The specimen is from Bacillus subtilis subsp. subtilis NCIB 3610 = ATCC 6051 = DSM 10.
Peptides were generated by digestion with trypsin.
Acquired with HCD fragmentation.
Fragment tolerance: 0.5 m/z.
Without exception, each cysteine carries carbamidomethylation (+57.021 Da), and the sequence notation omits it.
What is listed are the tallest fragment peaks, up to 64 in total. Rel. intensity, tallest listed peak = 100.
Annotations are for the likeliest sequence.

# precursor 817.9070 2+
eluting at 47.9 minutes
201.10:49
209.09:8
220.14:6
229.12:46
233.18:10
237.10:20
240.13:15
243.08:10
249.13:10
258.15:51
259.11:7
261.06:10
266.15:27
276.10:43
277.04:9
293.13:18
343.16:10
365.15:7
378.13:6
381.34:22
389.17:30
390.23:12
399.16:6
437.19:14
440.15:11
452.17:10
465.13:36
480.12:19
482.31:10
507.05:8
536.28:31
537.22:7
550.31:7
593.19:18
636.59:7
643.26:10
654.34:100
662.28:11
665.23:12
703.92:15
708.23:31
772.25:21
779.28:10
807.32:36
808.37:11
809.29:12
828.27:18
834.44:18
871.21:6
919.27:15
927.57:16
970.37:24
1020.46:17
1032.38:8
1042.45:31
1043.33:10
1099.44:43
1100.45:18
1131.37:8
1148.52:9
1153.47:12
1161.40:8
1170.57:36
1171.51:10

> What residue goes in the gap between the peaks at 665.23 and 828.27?
The spacing comes out at 163.04. That corresponds to tyrosine (Y), residue mass 163.06.

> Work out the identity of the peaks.
276.10: y2+ +EK | 389.17: y3+ +L | 536.28: y4+ +F | 665.23: y5+ +E | 828.27: y6+ +Y | 927.57: y7+ +V | 1042.45: y8+ +D | 1170.57: y9+ +Q | 654.34: y10++ +H | 703.92: y11++ +V | 229.12: b2+ +DL | 465.13: b4+ +VH | 593.19: b5+ +Q | 708.23: b6+ +D | 807.32: b7+ +V | 970.37: b8+ +Y | 1099.44: b9+ +E | 550.31: b9++ | 1153.47: y9-NH3+ | 201.10: a2+ | 437.19: a4+ | 537.22: y4+ isotope | 808.37: b7+ isotope | 1043.33: y8+ isotope | 1100.45: b9+ isotope | 1171.51: y9+ isotope

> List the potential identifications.
DLVHQDVYEFLEK
Certainty: very high

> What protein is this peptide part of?
Carboxylesterase (est, O32232), residues 231 to 243.

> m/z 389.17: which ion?
The peak at m/z 389.17 is y3+: the last 3 residues (LEK), charge 1+.

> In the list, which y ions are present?
y2, y3, y4, y5, y6, y7, y8, y9, y10 and y11.